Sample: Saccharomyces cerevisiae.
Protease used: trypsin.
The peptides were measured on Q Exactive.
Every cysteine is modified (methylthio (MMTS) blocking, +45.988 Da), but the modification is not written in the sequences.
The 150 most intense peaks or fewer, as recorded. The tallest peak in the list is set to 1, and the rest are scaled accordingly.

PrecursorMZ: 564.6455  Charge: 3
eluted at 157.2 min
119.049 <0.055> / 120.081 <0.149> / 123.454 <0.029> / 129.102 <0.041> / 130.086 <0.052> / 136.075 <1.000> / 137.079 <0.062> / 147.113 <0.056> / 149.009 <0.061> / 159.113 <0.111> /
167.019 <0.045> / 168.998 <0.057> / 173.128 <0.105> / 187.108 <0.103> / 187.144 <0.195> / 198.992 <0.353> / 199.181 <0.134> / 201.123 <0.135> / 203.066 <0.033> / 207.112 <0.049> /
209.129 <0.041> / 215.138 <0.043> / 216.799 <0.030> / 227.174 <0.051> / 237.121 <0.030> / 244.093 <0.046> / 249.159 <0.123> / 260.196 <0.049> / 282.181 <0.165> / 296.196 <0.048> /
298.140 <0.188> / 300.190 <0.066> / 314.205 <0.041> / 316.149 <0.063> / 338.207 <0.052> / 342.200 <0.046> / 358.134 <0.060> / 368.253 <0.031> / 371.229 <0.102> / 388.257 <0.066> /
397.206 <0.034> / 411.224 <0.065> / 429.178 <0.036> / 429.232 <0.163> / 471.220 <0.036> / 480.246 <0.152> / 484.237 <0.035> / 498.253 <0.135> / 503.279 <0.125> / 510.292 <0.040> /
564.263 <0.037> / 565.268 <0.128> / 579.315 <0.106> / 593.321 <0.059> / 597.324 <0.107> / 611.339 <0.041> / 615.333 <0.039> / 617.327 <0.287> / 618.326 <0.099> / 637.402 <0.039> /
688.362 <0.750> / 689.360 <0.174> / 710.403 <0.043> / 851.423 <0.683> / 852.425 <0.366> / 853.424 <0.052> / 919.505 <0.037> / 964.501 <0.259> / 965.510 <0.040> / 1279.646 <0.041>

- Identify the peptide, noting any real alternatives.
  VSIIDSILYANDQLK (almost certain, 99%)

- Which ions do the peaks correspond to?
  y1-H2O+ (129.102), y1-NH3+ (130.086), imm Y (136.075), imm Y 13C (137.079), y1+ (147.113), a2+ (159.113), SI-CO internal (173.128), b2+ (187.108), II-CO internal (199.181), SI internal (201.123), DS internal (203.066), II internal (227.174), DQ internal (244.093), y2+ (260.196), b3-H2O+ (282.181), SII-H2O internal (296.196), IDS-H2O internal (298.140), b3+ (300.190), SII internal (314.205), IDS internal (316.149), IID internal (342.200), NDQ internal (358.134), y3-NH3+ (371.229), y3+ (388.257), SIID internal (429.232), NDQL internal (471.220), y4+ (503.279), b5-H2O+ (510.292), b6-H2O+ (597.324), b6+ (615.333), y5+ (617.327), y5+ 13C (618.326), y6+ (688.362), y6+ 13C (689.360), b7-H2O+ (710.403), y7+ (851.423), y7+ 13C (852.425), y7+ 13C2 (853.424), y8+ (964.501), y8+ 13C (965.510), y11+ (1279.646)

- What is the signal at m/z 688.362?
  m/z: 688.362 | Ion: y6+ | Description: the last 6 residues (ANDQLK), charge 1+

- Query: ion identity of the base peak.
  That's imm Y at m/z 136.075, in other words the immonium ion of tyrosine.